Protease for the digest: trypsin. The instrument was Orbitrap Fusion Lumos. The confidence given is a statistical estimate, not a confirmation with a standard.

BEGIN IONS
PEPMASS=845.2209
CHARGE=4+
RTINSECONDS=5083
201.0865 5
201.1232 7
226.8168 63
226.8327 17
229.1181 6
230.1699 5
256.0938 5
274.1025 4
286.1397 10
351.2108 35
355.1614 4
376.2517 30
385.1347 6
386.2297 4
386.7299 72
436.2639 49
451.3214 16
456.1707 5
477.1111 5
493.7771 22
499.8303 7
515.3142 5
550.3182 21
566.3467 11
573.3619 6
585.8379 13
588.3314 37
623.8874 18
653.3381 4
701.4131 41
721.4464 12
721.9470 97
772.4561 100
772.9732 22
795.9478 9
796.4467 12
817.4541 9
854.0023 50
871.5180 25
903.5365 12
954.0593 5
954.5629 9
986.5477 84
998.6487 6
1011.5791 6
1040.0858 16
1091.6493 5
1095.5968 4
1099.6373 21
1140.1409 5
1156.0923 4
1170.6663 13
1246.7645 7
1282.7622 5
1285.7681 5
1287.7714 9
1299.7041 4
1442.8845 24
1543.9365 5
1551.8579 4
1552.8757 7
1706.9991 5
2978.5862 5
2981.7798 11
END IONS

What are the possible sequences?
1. (+304.21)-APDLAVDIAEGDTVYTPVTFK(+304.21)DK(+304.21) | 99%

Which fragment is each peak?
y1 = 451.3214, y2 = 566.3467, y3 = 998.6487, y3(2+) = 499.8303, y4(2+) = 573.3619, y5 = 1246.7645, y5(2+) = 623.8874, y7 = 1442.8845, y7(2+) = 721.9470, y8 = 1543.9365, y8(3+) = 515.3142, y9 = 1706.9991, y9(2+) = 854.0023, y10(2+) = 903.5365, y11(2+) = 954.0593, y12(2+) = 1011.5791, y13(2+) = 1040.0858, b1 = 376.2517, b3 = 588.3314, b4 = 701.4131, b5 = 772.4561, b6 = 871.5180, b7 = 986.5477, b8 = 1099.6373, b9 = 1170.6663, b10 = 1299.7041, y14-H2O(2+) = 1095.5968, internal AE = 201.0865, internal TV = 201.1232, internal DL = 229.1181, internal GDT-H2O = 256.0938, internal GDT = 274.1025, internal AVD = 286.1397, y11(2+) isotope = 954.5629

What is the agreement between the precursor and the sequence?
The calculated value is m/z 845.2220, and the resulting error is -1.3 ppm.

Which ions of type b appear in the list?
b1, b3, b4, b5, b6, b7, b8, b9 and b10.

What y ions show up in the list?
y1, y2, y3, y4, y5, y7, y8, y9, y10, y11, y12 and y13.